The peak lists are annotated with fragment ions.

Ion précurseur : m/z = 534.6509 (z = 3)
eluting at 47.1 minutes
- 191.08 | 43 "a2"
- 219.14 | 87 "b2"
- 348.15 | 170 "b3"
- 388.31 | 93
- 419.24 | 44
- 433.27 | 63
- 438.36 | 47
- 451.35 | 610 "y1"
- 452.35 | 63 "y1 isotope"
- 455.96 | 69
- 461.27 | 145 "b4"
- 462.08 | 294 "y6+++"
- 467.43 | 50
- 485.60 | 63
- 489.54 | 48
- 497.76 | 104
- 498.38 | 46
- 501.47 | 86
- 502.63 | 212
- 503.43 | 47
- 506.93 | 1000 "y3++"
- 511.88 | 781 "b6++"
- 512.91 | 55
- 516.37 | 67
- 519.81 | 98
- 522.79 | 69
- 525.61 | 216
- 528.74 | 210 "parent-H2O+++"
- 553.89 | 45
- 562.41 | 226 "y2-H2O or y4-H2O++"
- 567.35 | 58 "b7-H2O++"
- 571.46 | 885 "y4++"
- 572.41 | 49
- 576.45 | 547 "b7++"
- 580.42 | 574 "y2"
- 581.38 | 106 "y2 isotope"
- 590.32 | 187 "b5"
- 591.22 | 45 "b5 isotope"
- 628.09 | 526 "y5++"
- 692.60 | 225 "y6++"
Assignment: FAELEK[TMTpro]EK[TMTpro], probability 99%
PTMs: a TMTpro tag on K6 and a TMTpro tag on K8
Formula: C61[13C]14H122N12[15N]4O21
Monoisotopic mass: 1600.9322 Da
Explained intensity: 81%
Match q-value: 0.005
Order not shown by the fragments: F1-A2

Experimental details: Taxonomy: Drosophila melanogaster. Sample conditions: material: larval brain; extract: streptavidin pull-down of biotinylated proteins. Enzyme used for proteolysis: trypsin. Measured on Orbitrap Fusion Lumos (CID). Expect fragment mass errors of up to 0.5 m/z.